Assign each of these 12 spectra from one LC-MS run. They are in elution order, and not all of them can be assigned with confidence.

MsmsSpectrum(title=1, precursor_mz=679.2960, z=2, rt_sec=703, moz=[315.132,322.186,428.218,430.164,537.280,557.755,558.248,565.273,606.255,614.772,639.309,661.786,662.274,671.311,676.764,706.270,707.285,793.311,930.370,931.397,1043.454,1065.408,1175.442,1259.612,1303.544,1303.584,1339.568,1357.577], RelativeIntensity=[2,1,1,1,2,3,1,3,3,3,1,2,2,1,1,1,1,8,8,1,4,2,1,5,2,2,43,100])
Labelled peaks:
m/z 793.31: y6
m/z 930.37: y7
m/z 1043.45: y8
m/z 557.76: y9^2
m/z 614.77: y10^2
m/z 315.13: b3
m/z 428.22: b4
m/z 565.27: b5
m/z 606.26: y10-NH3^2
m/z 1065.41: b9-H2O
m/z 537.28: a5
m/z 1357.58: parent
Top candidate: ENALHSY(+79.97)STQK
Match probability: 85%
Alternatives: ENALHSYS(+79.97)TQK 5%
Too few site-determining ions to place the modification firmly.
Source protein: TRIO and F-actin-binding protein (TRIOBP, Q9H2D6)

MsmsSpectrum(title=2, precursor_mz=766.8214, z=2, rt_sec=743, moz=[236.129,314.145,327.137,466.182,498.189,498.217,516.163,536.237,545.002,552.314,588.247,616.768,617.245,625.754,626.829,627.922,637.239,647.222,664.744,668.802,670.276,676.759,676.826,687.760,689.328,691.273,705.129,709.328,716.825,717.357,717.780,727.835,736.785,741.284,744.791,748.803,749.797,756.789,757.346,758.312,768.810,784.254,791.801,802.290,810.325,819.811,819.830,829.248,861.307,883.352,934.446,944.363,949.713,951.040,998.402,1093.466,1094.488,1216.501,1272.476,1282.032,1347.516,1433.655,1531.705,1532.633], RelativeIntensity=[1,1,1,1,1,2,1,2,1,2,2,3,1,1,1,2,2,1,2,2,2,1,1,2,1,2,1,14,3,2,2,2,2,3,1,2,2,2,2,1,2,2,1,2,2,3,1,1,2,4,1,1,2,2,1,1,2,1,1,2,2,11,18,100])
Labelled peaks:
m/z 883.35: y8
m/z 1347.52: y12
m/z 810.33: b7
m/z 998.40: b9
m/z 689.33: y13-H3PO4^2
m/z 552.31: b6-H3PO4
m/z 758.31: parent-NH3^2
m/z 1532.63: parent
Top candidate: GKSS(+79.97)PIC(+57.02)STTGDDK
Match probability: 70%
Alternatives: GKS(+79.97)SPIC(+57.02)STTGDDK 20%
Too few site-determining ions to place the modification firmly.
Source protein: A-kinase anchor protein 13 (AKAP13, Q12802)

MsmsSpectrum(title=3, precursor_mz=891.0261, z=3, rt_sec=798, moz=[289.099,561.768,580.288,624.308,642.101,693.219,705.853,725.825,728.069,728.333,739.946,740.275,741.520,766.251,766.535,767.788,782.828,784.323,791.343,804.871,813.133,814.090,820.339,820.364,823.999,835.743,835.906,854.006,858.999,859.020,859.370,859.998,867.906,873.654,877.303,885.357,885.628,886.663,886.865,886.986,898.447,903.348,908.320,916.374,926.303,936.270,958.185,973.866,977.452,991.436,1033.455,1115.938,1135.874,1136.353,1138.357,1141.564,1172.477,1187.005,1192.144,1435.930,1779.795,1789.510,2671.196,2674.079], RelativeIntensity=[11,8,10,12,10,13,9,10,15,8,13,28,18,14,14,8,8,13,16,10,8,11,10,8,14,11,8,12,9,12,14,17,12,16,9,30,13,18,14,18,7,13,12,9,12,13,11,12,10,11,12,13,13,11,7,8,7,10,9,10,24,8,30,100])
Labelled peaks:
m/z 1141.56: y10
m/z 1033.46: y18^2
m/z 693.22: b7
m/z 877.30: b9
m/z 908.32: b17-NH3^2
m/z 885.36: parent-NH3^3
Top candidate: SDGAC(+57.02)DSPSS(+79.97)DKENSSQIAQDHQK
Match probability: 30%
Alternatives: SDGAC(+57.02)DSPS(+79.97)SDKENSSQIAQDHQK 10%; SDGAC(+57.02)DSPSSDKENSS(+79.97)QIAQDHQK 5%; SDGAC(+57.02)DS(+79.97)PSSDKENSSQIAQDHQK 5%
Too few site-determining ions to place the modification firmly.

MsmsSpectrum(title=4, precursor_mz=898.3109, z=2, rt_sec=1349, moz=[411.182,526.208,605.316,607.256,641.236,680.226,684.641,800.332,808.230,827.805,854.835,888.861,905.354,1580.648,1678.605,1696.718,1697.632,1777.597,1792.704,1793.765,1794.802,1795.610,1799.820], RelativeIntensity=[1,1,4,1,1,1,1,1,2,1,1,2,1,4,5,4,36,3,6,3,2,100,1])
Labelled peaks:
m/z 605.32: y5
m/z 411.18: b3
m/z 526.21: b4
m/z 641.24: b5
m/z 808.23: b6
Top candidate: SHWDDS(+79.97)TS(+79.97)DSELEK
Match probability: 50%
Alternatives: SHWDDS(+79.97)T(+79.97)SDSELEK 30%
Too few site-determining ions to place the modification firmly.

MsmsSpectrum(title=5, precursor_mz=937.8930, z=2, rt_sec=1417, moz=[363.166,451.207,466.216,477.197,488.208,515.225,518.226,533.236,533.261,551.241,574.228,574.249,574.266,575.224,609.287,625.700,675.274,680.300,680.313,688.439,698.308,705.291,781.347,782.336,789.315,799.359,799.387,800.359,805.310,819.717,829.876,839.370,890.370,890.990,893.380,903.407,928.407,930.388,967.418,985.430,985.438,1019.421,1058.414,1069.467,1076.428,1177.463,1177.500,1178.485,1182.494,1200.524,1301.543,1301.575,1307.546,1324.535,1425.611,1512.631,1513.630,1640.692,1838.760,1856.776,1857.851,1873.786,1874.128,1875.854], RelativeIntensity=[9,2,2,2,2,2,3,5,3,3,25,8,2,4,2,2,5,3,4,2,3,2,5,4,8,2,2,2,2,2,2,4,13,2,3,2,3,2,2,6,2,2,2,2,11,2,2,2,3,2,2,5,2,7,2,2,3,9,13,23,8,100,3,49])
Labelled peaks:
m/z 574.23: y4
m/z 675.27: y5
m/z 789.32: y6
m/z 890.37: y7
m/z 1019.42: y8
m/z 1076.43: y9
m/z 1177.46: y10
m/z 1324.54: y11
m/z 1425.61: y12
m/z 1512.63: y13
m/z 1640.69: y14
m/z 363.17: b3
m/z 551.24: b5
m/z 698.31: b6
m/z 799.36: b7
m/z 985.43: b9
m/z 1200.52: b11
m/z 1301.58: b12
m/z 1058.41: y9-H2O
m/z 893.38: y15-H2O^2
m/z 533.24: b5-H2O
m/z 680.30: b6-H2O
m/z 781.35: b7-H2O
m/z 782.34: b7-NH3
m/z 839.37: b8-NH3
m/z 967.42: b9-H2O
m/z 1069.47: b10-NH3
m/z 1182.49: b11-H2O
m/z 800.36: b7 13C
m/z 1513.63: y13 13C
Top candidate: AYQSTFTGETNTPY(+79.97)SK
Match probability: 99%
Alternatives: none
Source protein: Histone-lysine N-methyltransferase 2D (KMT2D, O14686)

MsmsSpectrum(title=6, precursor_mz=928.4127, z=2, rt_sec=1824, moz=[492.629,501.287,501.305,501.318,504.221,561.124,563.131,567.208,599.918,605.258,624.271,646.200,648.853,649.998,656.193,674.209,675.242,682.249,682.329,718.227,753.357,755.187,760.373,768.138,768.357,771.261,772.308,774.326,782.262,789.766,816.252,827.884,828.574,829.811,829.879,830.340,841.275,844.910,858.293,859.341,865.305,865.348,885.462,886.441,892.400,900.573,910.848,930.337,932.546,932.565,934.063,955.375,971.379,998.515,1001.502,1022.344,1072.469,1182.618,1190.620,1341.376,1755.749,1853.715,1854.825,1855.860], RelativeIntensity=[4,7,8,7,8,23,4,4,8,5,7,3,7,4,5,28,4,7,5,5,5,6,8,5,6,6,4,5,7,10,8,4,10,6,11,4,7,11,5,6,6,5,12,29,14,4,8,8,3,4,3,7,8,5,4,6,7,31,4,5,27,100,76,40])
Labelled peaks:
m/z 1182.62: y10
m/z 561.12: b4
m/z 674.21: b5
m/z 771.26: b6
m/z 858.29: b7
m/z 971.38: b8
m/z 656.19: b5-H2O
Top candidate: SDDY(+79.97)LPSIEQQPQQK
Match probability: 90%
Alternatives: none
Source protein: Chromodomain-helicase-DNA-binding protein 7 (CHD7, Q9P2D1)

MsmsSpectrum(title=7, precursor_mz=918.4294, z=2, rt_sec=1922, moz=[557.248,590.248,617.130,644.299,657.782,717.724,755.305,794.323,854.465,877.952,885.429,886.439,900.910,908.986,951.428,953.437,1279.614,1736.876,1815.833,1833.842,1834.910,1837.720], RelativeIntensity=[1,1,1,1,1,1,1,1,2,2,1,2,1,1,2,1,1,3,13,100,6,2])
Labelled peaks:
m/z 755.31: y7
m/z 951.43: y9
m/z 1279.61: y13
m/z 557.25: b5
m/z 644.30: b6
m/z 885.43: b9
m/z 886.44: b9 13C
Top candidate: GQEEISGALPVAS(+79.97)PASSR
Match probability: 40%
Alternatives: GQEEISGALPVASPAS(+79.97)SR 10%; GQEEISGALPVASPASS(+79.97)R 10%
Too few site-determining ions to place the modification firmly.

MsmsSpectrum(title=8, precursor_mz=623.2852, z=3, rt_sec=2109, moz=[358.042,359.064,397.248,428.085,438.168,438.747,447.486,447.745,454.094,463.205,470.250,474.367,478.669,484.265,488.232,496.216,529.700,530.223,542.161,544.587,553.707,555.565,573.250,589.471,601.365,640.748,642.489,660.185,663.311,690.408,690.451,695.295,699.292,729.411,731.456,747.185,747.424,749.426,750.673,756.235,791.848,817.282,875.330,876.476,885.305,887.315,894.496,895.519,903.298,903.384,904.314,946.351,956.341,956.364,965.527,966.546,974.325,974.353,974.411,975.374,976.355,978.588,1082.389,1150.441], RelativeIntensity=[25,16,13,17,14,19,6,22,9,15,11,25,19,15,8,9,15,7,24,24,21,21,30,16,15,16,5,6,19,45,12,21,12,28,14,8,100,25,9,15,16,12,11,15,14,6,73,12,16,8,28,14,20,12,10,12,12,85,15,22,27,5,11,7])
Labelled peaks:
m/z 690.41: y6
m/z 747.42: y7
m/z 894.50: y8
m/z 447.75: y8^2
m/z 965.53: y9
m/z 573.25: b5
m/z 903.30: b7
m/z 974.35: b8
m/z 729.41: y7-H2O
m/z 876.48: y8-H2O
m/z 438.75: y8-H2O^2
m/z 885.31: b7-H2O
m/z 956.34: b8-H2O
m/z 478.67: b8-H2O^2
m/z 946.35: a8
m/z 359.06: internal DY(+79.97)
Top candidate: KEEADY(+79.97)SAFGTDTLIK
Match probability: 90%
Alternatives: none
Source protein: Partitioning defective 6 homolog beta (PARD6B, Q9BYG5)

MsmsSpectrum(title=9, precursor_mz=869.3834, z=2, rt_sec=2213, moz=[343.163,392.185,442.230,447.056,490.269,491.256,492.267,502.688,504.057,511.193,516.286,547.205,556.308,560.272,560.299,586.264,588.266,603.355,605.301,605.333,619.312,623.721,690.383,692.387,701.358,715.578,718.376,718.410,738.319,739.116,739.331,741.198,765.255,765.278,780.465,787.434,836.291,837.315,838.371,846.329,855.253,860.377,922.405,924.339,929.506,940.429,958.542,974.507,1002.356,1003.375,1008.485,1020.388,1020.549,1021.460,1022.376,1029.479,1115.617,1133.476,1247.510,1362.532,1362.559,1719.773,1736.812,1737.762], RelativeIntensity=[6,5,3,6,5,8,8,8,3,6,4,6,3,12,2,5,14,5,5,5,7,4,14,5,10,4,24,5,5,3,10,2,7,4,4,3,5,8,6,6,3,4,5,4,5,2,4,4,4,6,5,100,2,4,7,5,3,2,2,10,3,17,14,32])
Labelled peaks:
m/z 765.26: y5
m/z 836.29: y6
m/z 1020.39: y8
m/z 1133.48: y9
m/z 1247.51: y10
m/z 1362.53: y11
m/z 738.32: y12^2
m/z 491.26: b4
m/z 605.30: b5
m/z 718.38: b6
m/z 1002.36: y8-H2O
m/z 1003.38: y8-NH3
m/z 588.27: b5-NH3
m/z 701.36: b6-NH3
m/z 690.38: a6
m/z 860.38: parent-H2O^2
m/z 1737.76: parent
m/z 343.16: internal LDN
m/z 392.19: internal YLD
Top candidate: VYLDNLPSASMY(+79.97)ER
Match probability: 85%
Alternatives: VYLDNLPSAS(+79.97)MYER 10%
Too few site-determining ions to place the modification firmly.
Source protein: Peptidylprolyl isomerase domain and WD repeat-containing protein 1 (PPWD1, Q96BP3)

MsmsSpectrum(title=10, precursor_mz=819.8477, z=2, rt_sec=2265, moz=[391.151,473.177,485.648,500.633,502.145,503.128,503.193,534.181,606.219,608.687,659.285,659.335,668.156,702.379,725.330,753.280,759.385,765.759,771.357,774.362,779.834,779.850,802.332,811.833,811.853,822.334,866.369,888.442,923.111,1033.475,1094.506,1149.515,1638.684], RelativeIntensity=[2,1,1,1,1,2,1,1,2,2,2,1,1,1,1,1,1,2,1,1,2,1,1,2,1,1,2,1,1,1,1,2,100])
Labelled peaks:
m/z 606.22: y4
m/z 753.28: y5
m/z 866.37: y6
m/z 659.29: b5
m/z 1033.48: b8
m/z 473.18: y3-H2O
m/z 1638.68: parent
Top candidate: KY(+79.97)SSLNLFDTY(+79.97)K
Match probability: 60%
Alternatives: KYS(+79.97)SLNLFDTY(+79.97)K 10%; KYSS(+79.97)LNLFDTY(+79.97)K 10%; KY(+79.97)SSLNLFDT(+79.97)YK 5%
Too few site-determining ions to place the modification firmly.
Source protein: Protein PRRC2A (PRRC2A, P48634)

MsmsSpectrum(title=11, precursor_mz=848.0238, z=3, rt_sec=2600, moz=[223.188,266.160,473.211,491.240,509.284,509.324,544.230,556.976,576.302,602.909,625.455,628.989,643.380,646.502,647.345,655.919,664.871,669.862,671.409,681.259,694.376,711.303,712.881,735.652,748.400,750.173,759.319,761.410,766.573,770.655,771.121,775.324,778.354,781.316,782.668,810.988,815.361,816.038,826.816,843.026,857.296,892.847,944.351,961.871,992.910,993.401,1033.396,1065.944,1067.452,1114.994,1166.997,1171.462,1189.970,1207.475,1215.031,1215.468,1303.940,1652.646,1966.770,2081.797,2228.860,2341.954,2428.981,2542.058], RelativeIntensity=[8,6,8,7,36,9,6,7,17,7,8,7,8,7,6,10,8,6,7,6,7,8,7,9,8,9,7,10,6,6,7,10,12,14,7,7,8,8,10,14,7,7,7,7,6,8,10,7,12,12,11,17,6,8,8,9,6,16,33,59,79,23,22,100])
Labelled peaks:
m/z 509.28: y4
m/z 681.26: y10^2
m/z 1652.65: y13
m/z 826.82: y13^2
m/z 1966.77: y16
m/z 2081.80: y17
m/z 2228.86: y18
m/z 2341.95: y19
m/z 1171.46: y19^2
m/z 781.32: y19^3
m/z 2428.98: y20
m/z 576.30: b5
m/z 647.35: b6
m/z 266.16: y2-H2O
m/z 1065.94: y18-H3PO4^2
m/z 1189.97: b20-NH3^2
m/z 815.36: parent-H3PO4^3
m/z 2542.06: parent
Top candidate: LSIFDANESGFES(+79.97)Y(+79.97)EALPQHK
Match probability: 85%
Alternatives: none
Source protein: DNA (cytosine-5)-methyltransferase 1 (DNMT1, P26358)

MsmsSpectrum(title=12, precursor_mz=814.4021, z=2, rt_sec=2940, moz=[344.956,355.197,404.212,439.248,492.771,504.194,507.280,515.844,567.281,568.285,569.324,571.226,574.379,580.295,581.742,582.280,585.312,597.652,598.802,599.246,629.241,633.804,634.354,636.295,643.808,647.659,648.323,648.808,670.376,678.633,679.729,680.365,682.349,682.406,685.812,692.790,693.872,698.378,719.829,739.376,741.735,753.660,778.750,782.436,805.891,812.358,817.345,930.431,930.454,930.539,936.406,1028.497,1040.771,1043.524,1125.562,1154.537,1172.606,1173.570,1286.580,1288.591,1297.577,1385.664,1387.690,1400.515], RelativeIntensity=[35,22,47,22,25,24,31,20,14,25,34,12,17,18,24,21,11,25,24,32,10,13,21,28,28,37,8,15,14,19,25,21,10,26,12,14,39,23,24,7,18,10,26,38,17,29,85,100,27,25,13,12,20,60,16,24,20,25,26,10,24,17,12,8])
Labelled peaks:
m/z 404.21: y3
m/z 817.35: y6
m/z 930.43: y7
m/z 1043.52: y8
m/z 1286.58: y10
m/z 643.81: y10^2
m/z 1385.66: y11
m/z 698.38: b6
m/z 1154.54: y9-H2O
m/z 567.28: b5-H2O
m/z 680.37: b6-H2O
m/z 670.38: a6
m/z 805.89: parent-NH3^2
m/z 599.25: internal EIIY(+79.97)
Top candidate: ELVNEIIY(+79.97)VAQEK
Match probability: 99%
Alternatives: none
Source protein: Very large A-kinase anchor protein (CRYBG3, Q68DQ2)

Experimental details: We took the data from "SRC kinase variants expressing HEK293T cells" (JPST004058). Organism(s): Homo sapiens. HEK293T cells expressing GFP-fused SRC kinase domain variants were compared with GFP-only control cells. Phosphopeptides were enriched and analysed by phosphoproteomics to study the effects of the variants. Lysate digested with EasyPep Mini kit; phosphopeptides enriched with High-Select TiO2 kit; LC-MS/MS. Recorded for this sample: strain: HEK293T; material: cell lysate; extract: TiO2 phosphopeptide enrichment. Digested with trypsin.